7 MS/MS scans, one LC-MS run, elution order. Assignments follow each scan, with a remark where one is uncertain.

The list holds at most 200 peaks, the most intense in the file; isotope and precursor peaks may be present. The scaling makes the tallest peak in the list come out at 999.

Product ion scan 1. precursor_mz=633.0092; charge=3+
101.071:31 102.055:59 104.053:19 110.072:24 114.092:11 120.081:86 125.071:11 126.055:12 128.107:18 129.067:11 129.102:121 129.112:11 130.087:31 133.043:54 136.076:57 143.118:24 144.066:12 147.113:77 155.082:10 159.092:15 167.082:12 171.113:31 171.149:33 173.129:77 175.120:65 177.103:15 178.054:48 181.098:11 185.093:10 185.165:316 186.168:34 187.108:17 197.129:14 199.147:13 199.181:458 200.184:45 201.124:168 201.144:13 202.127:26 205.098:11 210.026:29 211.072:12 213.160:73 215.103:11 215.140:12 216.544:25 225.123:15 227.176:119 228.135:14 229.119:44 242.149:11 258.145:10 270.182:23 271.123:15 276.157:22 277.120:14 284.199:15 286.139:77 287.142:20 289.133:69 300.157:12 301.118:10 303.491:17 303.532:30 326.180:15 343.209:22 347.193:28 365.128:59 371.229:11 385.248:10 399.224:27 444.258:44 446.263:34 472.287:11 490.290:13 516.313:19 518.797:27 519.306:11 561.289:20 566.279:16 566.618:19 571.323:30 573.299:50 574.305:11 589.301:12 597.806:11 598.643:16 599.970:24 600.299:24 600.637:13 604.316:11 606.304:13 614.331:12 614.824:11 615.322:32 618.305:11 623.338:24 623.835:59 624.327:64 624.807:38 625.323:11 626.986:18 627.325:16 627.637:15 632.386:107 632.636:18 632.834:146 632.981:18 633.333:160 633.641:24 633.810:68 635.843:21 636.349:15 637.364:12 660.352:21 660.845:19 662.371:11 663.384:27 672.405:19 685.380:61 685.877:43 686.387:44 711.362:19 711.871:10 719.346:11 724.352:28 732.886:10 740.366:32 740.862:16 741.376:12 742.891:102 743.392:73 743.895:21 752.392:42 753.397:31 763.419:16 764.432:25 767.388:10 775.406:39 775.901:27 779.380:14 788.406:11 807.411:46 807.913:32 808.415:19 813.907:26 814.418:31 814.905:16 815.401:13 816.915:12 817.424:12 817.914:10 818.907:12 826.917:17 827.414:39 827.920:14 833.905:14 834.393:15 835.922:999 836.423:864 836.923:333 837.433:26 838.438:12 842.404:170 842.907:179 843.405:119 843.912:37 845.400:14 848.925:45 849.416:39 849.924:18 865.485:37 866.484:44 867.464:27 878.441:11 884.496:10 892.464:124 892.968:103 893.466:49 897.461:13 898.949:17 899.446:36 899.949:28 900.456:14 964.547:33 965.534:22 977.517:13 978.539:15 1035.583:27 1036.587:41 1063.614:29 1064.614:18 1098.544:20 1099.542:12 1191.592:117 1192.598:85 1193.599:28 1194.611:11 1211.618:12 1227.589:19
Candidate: not identified

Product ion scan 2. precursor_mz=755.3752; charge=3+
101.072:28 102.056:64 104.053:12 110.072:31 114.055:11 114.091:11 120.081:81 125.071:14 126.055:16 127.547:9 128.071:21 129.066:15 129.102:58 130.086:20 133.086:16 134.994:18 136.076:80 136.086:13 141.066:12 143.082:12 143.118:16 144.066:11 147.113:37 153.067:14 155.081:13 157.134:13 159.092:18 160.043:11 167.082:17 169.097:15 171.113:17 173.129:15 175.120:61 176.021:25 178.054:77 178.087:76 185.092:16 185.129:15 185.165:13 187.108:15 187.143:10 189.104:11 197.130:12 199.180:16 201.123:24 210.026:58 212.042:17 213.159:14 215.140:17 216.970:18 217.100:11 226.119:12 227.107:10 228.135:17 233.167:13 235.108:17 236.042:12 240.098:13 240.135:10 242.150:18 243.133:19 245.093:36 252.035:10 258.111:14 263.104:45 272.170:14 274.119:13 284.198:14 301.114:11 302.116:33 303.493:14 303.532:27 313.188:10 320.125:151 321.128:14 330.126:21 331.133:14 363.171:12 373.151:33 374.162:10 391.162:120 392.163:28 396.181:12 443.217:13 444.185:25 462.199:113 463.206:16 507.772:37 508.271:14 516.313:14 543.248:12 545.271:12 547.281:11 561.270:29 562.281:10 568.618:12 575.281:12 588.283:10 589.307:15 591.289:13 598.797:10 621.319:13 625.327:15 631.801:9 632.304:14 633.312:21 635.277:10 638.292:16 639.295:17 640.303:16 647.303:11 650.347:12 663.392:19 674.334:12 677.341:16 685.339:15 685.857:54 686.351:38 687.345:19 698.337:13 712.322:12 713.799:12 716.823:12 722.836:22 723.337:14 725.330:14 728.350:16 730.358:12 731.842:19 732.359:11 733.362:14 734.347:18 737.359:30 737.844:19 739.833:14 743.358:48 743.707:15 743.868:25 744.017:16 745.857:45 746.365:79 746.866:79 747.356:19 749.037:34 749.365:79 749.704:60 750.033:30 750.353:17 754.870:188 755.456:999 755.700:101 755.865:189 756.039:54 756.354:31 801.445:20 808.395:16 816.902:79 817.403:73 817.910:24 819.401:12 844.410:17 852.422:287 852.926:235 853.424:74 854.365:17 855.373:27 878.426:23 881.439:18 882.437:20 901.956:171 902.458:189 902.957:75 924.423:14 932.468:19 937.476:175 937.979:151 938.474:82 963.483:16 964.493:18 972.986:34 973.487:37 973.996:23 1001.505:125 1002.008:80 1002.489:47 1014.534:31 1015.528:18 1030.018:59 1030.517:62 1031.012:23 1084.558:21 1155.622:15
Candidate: (+42.01)-YGGAAVAFDQIDKAPEERER (90%)
Precursor error: +7.4 ppm | Matched intensity: 48% | From protein: Elongation factor Tu (tuf, A0ABT6T976) | Residues: 40-59
Assignments:
101.072	imm Q
102.056	imm E
120.081	imm F
129.066	internal-GA
136.076	imm Y
143.082	internal-AA
143.118	internal-AV-CO
169.097	internal-AP
171.113	internal-AV
175.120	y1
178.087	a1
235.108	a2
242.150	internal-QI
245.093	b2-H2O
263.104	b2
302.116	b3-H2O
313.188	internal-AAVA
320.125	b3
321.128	b3 M+1
373.151	b4-H2O
391.162	b4
392.163	b4 M+1
444.185	b5-H2O
462.199	b5
463.206	b5 M+1
507.772	y8++
508.271	y8++ M+1
561.270	b6
589.307	y4
632.304	b7
677.341	y11-NH3++
685.857	y11++
749.365	precursor-H2O+++
749.704	precursor-H2O+++ M+1
750.033	precursor-H2O+++ M+2
808.395	y13-NH3++
816.902	y13++
817.403	y13++ M+1
817.910	y13++ M+2
852.422	y14++
852.926	y14++ M+1
853.424	y14++ M+2
901.956	y15++
902.458	y15++ M+1
902.957	y15++ M+2
937.476	y16++
937.979	y16++ M+1
938.474	y16++ M+2
972.986	y17++
973.487	y17++ M+1
973.996	y17++ M+2
1001.505	y18++
1002.008	y18++ M+1
1014.534	y8
1015.528	y8 M+1
1030.018	y19++
1030.517	y19++ M+1
1031.012	y19++ M+2

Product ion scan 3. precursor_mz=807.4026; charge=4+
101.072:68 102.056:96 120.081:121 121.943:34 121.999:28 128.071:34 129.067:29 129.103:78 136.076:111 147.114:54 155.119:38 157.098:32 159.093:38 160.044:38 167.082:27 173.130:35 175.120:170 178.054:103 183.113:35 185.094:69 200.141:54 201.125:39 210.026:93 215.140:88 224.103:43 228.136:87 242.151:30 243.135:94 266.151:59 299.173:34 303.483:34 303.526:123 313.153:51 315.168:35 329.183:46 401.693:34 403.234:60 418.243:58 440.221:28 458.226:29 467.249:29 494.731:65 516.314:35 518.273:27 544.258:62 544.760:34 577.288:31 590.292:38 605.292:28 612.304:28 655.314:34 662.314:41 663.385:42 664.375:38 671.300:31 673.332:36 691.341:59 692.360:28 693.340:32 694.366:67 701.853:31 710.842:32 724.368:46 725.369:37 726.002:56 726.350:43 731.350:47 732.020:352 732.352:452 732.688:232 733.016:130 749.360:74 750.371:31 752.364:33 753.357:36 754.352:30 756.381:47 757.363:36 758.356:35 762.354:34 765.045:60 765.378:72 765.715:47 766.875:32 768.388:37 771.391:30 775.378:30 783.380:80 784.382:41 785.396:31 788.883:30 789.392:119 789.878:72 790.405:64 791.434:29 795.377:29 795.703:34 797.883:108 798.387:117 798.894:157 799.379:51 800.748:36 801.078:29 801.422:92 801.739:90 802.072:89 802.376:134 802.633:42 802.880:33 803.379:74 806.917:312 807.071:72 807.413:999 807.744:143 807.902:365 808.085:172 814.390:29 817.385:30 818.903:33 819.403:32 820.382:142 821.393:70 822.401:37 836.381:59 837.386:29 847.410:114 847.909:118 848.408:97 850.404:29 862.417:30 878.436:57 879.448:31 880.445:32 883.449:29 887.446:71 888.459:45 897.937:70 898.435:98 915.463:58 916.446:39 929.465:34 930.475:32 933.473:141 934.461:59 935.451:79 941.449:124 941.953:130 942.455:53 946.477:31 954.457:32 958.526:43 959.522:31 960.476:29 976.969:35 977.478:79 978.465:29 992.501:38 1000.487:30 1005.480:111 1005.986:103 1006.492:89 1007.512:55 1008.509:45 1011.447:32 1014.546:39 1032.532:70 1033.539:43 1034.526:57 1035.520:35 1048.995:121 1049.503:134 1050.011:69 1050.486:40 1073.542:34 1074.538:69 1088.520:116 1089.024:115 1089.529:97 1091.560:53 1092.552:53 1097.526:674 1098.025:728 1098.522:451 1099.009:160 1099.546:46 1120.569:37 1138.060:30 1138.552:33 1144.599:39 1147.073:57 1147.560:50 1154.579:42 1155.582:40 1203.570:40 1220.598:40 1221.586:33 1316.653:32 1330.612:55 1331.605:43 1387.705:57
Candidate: LESGAFGSAIVPSGASTGAYEAVELRDGDKDR with an M+1 precursor (90%)
Matched intensity: 48% | From protein: Enolase (eno, A0ABT6TPL8) | Residues: 27-58
Assignments:
101.072	internal-GA-CO
102.056	imm E
120.081	imm F
129.067	internal-GA
136.076	imm Y
157.098	internal-PS-CO
167.082	internal-PS-H2O
175.120	y1
185.094	internal-PS
215.140	a2
243.135	b2
313.153	internal-PSGA
329.183	internal-GSAI
418.243	y3
440.221	b5-H2O
458.226	b5
590.292	y5
605.292	b6
662.314	b7
693.340	y12-NH3++
701.853	y12++
731.350	b8-H2O
732.020	y21+++
732.352	y21+++ M+1
732.688	y21+++ M+2
733.016	y21+++ M+3
749.360	b8
765.045	y22+++
765.378	y22+++ M+1
765.715	y22+++ M+2
783.380	y13++
802.376	b9-H2O
802.633	precursor-H2O++++
802.880	precursor-H2O++++ M+1
803.379	b9-H2O M+1
818.903	y14++
819.403	y14++ M+1
820.382	b9
847.410	y15++
847.909	y15++ M+1
848.408	y15++ M+2
897.937	y16++
898.435	y16++ M+1
915.463	b10-H2O
933.473	b10
941.449	y17++
941.953	y17++ M+1
942.455	y17++ M+2
976.969	y18++
977.478	y18++ M+1
1005.480	y19++
1005.986	y19++ M+1
1006.492	y19++ M+2
1014.546	b11-H2O
1032.532	b11
1033.539	b11 M+1
1048.995	y20++
1049.503	y20++ M+1
1050.011	y20++ M+2
1088.520	y21-H2O++
1089.024	y21-H2O++ M+1
1089.529	y21-H2O++ M+2
1097.526	y21++
1098.025	y21++ M+1
1098.522	y21++ M+2
1138.060	y22-H2O++
1138.552	y22-H2O++ M+1
1147.073	y22++

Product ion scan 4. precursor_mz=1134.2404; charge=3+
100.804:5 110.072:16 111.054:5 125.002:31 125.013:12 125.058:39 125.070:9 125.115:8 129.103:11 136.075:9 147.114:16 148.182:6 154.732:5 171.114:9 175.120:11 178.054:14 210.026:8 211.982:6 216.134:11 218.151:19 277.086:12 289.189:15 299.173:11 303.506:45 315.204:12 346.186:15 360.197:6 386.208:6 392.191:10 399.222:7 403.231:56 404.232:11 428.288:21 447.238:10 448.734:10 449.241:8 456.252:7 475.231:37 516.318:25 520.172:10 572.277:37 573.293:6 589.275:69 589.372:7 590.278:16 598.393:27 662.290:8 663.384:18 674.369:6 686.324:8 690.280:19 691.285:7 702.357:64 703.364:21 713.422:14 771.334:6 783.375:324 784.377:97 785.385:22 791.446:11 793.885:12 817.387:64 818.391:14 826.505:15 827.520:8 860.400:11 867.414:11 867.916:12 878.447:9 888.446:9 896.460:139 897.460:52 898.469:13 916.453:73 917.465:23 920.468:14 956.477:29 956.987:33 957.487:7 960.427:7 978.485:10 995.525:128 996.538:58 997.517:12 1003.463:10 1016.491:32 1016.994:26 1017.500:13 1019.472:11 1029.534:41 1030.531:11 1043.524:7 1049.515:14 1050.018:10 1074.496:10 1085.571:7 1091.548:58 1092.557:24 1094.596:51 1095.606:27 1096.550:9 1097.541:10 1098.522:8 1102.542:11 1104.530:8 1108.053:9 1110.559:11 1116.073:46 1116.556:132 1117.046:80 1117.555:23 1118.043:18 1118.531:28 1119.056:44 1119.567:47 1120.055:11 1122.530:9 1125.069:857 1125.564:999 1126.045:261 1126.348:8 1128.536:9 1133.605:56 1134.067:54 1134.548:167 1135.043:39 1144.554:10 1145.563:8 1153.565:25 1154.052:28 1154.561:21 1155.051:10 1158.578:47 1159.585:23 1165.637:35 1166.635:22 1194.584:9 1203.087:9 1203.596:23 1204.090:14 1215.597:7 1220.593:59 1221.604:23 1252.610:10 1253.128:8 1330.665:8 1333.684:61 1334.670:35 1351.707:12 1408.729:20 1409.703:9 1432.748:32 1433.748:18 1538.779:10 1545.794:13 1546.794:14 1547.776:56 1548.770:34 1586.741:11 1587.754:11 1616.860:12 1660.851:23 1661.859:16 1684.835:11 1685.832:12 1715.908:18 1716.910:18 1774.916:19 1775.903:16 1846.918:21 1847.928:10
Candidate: SKVIGIDLGTTNSC(+57.02)VAVM(+15.99)EGGEAVVIPNPEGNR with an M+1 precursor (98%)
Matched intensity: 25% | From protein: Chaperone protein DnaK (dnaK, A0ABT6TL40) | Residues: 2-34
Assignments:
175.120	y1
216.134	b2
315.204	b3
346.186	y3
392.191	y7++
399.222	internal-IGID
428.288	b4
448.734	y8++
475.231	y4
572.277	y5
598.393	b6
686.324	y6
713.422	b7
783.375	y7
784.377	y7 M+1
785.385	y7 M+2
826.505	b8
878.447	y8-H2O
896.460	y8
897.460	y8 M+1
898.469	y8 M+2
995.525	y9
1016.491	b20-NH3++
1016.994	b20-NH3++ M+1
1017.500	b20-NH3++ M+2
1094.596	y10
1095.606	y10 M+1
1144.554	b23-H2O++
1153.565	b23++
1165.637	y11
1166.635	y11 M+1
1194.584	b24-NH3++
1203.087	b24++
1203.596	b24++ M+1
1204.090	b24++ M+2
1252.610	b25++
1333.684	y13-H2O
1334.670	y13-NH3
1351.707	y13
1408.729	y14
1545.794	b15
1546.794	b15 M+1
1547.776	b31-NH3++
1715.908	b17
1716.910	b17 M+1

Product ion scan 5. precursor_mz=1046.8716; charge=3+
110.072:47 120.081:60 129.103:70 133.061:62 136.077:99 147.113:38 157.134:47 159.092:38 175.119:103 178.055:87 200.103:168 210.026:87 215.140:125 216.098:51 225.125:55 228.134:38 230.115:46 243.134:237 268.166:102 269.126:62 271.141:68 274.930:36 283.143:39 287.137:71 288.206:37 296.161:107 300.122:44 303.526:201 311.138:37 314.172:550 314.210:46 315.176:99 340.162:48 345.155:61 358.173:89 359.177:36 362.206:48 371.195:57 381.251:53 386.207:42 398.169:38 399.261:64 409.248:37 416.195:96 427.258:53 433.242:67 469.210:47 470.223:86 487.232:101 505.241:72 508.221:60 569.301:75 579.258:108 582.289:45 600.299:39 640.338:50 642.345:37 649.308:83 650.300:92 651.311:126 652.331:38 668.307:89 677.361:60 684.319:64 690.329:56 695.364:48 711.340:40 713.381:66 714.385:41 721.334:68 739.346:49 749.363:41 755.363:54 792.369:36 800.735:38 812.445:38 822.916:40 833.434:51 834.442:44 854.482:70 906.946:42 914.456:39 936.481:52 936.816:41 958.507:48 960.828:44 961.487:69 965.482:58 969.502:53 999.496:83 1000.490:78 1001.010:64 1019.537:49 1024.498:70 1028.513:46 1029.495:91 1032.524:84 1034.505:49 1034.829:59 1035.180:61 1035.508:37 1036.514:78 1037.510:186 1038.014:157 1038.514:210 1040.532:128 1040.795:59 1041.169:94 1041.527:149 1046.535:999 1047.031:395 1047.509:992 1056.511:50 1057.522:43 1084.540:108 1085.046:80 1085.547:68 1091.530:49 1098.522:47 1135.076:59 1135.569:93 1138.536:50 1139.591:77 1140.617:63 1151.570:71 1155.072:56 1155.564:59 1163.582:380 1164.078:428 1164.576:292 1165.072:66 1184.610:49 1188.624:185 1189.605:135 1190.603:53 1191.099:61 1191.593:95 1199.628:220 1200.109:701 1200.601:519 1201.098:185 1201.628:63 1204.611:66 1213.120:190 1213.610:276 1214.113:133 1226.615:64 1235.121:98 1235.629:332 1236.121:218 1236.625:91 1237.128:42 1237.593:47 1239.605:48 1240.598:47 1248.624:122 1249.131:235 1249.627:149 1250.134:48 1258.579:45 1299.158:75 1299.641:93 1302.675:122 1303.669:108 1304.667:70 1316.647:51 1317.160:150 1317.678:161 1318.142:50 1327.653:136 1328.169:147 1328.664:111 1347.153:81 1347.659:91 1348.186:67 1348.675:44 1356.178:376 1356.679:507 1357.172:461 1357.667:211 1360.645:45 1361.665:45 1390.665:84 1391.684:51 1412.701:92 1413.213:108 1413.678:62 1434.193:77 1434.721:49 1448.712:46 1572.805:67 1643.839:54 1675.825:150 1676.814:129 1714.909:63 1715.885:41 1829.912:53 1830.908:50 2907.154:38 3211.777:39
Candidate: ELAIGGTAVGTGINAHPAFGDGVAQALSEATGGK with an M+1 precursor (99%)
Matched intensity: 42% | From protein: Fumarate hydratase class II (fumC, A0ABT6TTG7) | Residues: 222-255
Assignments:
110.072	imm H
120.081	imm F
129.103	y1-H2O
147.113	y1
215.140	a2
216.098	internal-GGT
225.125	b2-H2O
228.134	internal-IGG
230.115	internal-GTA
243.134	b2
271.141	internal-AQA
287.137	internal-GGTA
296.161	b3-H2O
314.172	b3
315.176	b3 M+1
362.206	y4
399.261	a4
409.248	b4-H2O
427.258	b4
433.242	y5
642.345	b7
649.308	y7
652.331	y14++
695.364	b8-H2O
713.381	b8
714.385	b8 M+1
812.445	b9
833.434	y9
834.442	y9 M+1
906.946	y19++
961.487	y10
999.496	y21++
1032.524	y11
1040.532	precursor-H2O+++
1046.535	precursor+++
1084.540	y23++
1085.046	y23++ M+1
1085.547	y23++ M+2
1135.076	y24++
1135.569	y24++ M+1
1140.617	b13
1155.072	y25-NH3++
1155.564	y25-NH3++ M+1
1163.582	y25++
1164.078	y25++ M+1
1164.576	y25++ M+2
1165.072	y25++ M+3
1188.624	y13
1204.611	y26-NH3++
1213.120	y26++
1239.605	y27-H2O++
1248.624	y27++
1249.131	y27++ M+1
1249.627	y27++ M+2
1250.134	y27++ M+3
1299.158	y28++
1327.653	y29++
1347.153	y30-H2O++
1347.659	y30-H2O++ M+1
1356.178	y30++
1356.679	y30++ M+1
1357.172	y30++ M+2
1357.667	y30++ M+3
1360.645	y15
1412.701	y31++
1413.213	y31++ M+1
1675.825	y18
1676.814	y18 M+1

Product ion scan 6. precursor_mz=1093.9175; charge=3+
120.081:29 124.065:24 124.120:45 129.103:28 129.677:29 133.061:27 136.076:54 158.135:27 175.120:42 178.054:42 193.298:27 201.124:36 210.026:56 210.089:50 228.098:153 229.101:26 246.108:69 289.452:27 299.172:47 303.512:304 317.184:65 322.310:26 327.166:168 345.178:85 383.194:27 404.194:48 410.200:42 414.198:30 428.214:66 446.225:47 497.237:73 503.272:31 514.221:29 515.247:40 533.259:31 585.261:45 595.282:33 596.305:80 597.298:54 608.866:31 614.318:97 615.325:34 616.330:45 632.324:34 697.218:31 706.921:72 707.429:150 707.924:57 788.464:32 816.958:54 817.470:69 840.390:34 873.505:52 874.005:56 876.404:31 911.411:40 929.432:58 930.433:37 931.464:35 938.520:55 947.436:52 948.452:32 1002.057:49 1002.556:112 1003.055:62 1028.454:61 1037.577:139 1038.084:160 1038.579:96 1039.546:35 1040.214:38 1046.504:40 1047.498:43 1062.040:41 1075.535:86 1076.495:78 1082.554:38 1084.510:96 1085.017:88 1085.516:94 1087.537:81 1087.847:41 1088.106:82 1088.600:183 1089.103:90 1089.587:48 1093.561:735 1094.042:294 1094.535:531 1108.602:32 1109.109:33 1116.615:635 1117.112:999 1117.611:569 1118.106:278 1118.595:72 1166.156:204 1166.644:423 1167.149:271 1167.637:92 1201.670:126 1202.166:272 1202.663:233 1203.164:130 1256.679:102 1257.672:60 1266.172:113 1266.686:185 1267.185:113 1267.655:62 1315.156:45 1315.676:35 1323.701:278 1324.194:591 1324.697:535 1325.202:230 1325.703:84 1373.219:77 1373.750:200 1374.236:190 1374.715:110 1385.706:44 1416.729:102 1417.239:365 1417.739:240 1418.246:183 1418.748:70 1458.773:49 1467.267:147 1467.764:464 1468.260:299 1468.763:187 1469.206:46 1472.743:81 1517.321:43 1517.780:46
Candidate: GSTVTSVDEAVGTAQELGYPVLVRPSYVLGGR with an M+2 precursor (98%)
Matched intensity: 61% | From protein: Carbamoyl phosphate synthase large chain (carB, A0ABT6TIZ2) | Residues: 694-725
Assignments:
136.076	imm Y
175.120	y1
228.098	b3-H2O
229.101	b3-H2O M+1
246.108	b3
317.184	a4
327.166	b4-H2O
345.178	b4
428.214	b5-H2O
446.225	b5
515.247	b6-H2O
533.259	b6
608.866	y11++
614.318	b7-H2O
615.325	b7-H2O M+1
616.330	b7-H2O M+2
632.324	b7
706.921	y13++
707.429	y13++ M+1
788.464	y14++
816.958	y15++
873.505	y16++
874.005	y16++ M+1
876.404	b9
929.432	b10-H2O
930.433	b10-H2O M+1
947.436	b10
1002.057	y18++
1002.556	y18++ M+1
1003.055	y18++ M+2
1037.577	y19++
1038.084	y19++ M+1
1038.579	y19++ M+2
1046.504	b11
1047.498	b11 M+1
1088.106	y20++
1088.600	y20++ M+1
1089.103	y20++ M+2
1116.615	y21++
1117.112	y21++ M+1
1117.611	y21++ M+2
1118.106	y21++ M+3
1166.156	y22++
1201.670	y23++
1202.166	y23++ M+1
1202.663	y23++ M+2
1203.164	y23++ M+3
1266.172	y24++
1323.701	y25++
1324.194	y25++ M+1
1324.697	y25++ M+2
1325.202	y25++ M+3
1373.219	y26++
1416.729	y27++
1417.239	y27++ M+1
1417.739	y27++ M+2
1418.246	y27++ M+3
1458.773	y28-NH3++
1467.267	y28++
1467.764	y28++ M+1
1468.260	y28++ M+2
1468.763	y28++ M+3

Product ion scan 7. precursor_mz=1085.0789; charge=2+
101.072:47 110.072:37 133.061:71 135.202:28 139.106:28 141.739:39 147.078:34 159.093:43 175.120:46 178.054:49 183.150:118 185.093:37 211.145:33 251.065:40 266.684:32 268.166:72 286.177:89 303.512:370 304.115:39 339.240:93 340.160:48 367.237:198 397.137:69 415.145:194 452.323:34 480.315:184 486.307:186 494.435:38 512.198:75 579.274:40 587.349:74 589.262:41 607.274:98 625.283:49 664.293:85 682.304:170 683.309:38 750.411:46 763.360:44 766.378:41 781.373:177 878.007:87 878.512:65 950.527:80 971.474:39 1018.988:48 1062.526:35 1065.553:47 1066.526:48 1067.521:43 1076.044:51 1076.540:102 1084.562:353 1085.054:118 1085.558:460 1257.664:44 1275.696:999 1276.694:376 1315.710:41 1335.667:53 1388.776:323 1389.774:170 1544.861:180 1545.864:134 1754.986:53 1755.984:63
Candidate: (+42.01)-EDQPIGVIPIDSIYTPITR (85%)
Precursor error: +3.1 ppm | Matched intensity: 61% | From protein: DNA-directed RNA polymerase subunit alpha (rpoA, A0ABT6TAV5) | Residues: 157-175
Assignments:
101.072	imm Q
175.120	y1
183.150	internal-PI-CO
211.145	internal-PI
268.166	internal-PIG
397.137	b3-H2O
415.145	b3
480.315	internal-PIGVI
486.307	y4
512.198	b4
587.349	y5
607.274	b5-H2O
625.283	b5
664.293	b6-H2O
682.304	b6
683.309	b6 M+1
750.411	y6
763.360	b7-H2O
781.373	b7
878.007	y16++
878.512	y16++ M+1
950.527	y8
1065.553	y9
1257.664	y11-H2O
1275.696	y11
1276.694	y11 M+1
1388.776	y12
1389.774	y12 M+1
1544.861	y14
1545.864	y14 M+1
1754.986	y16
1755.984	y16 M+1

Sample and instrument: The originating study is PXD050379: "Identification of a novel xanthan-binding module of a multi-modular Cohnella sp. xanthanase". Sample source (organism): Cohnella sp. Sample details: strain: 56 VKM B-36720; genome: JAZDQE000000000; material: culture supernatant (secretome); extract: in-gel tryptic digest. The digesting enzyme was trypsin. For these measurements the instrument was Q Exactive HF and fragmentation was done by HCD.